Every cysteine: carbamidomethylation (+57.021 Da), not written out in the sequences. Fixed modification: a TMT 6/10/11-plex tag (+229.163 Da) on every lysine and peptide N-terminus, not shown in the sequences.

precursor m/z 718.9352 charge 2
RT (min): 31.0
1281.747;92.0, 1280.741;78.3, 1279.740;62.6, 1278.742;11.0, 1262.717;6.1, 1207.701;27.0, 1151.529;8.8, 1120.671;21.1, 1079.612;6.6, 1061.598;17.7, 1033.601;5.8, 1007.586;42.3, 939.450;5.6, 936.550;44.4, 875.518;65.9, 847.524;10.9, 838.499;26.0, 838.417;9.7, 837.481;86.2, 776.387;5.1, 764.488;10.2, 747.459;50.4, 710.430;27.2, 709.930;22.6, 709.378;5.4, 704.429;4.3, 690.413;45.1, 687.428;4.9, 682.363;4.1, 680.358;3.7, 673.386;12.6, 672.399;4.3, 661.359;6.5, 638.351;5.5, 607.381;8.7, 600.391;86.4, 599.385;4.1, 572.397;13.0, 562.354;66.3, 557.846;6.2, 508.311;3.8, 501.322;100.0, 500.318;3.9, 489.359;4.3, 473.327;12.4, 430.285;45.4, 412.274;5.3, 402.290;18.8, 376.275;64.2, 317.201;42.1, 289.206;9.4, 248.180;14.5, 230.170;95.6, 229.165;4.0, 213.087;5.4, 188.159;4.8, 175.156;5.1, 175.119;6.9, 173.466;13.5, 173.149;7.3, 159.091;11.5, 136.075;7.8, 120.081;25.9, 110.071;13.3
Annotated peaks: {"y1": 376.275, "y2": 562.354, "y3": 690.413, "y4": 837.481, "y5": 936.550, "y6": 1007.586, "y7": 1120.671, "b1": 317.201, "b2": 430.285, "b3": 501.322, "b4": 600.391, "b5": 747.459, "b6": 875.518, "b7": 1061.598, "y3-H2O": 672.399, "y3-NH3": 673.386, "b2-H2O": 412.274, "a1": 289.206, "a2": 402.290, "a3": 473.327, "a4": 572.397, "a6": 847.524, "a7": 1033.601, "p-H2O 2+": 709.930, "p-NH3 2+": 710.430, "imm F": 120.081, "imm W": 159.091, "cleaved tag": 230.170}
Peptide: SLAVFQWK 99%
Monoisotopic mass: 1435.8593 Da | Precursor error: -2.4 ppm | Neutral mass: 1435.856 Da | Order not fixed by the main ion series: none

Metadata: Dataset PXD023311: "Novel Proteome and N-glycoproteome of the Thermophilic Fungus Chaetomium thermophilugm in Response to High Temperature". Organism: Thermochaetoides thermophila. Conditions of this sample: strain: CGMCC 3.17990; material: mycelium; medium: CCM medium; time: 3 days growth; temperature: 30, 50 and 55 °C mixed in one TMT set; fraction: 17. The enzyme used for digestion was trypsin. Instrument: Q Exactive Plus, HCD.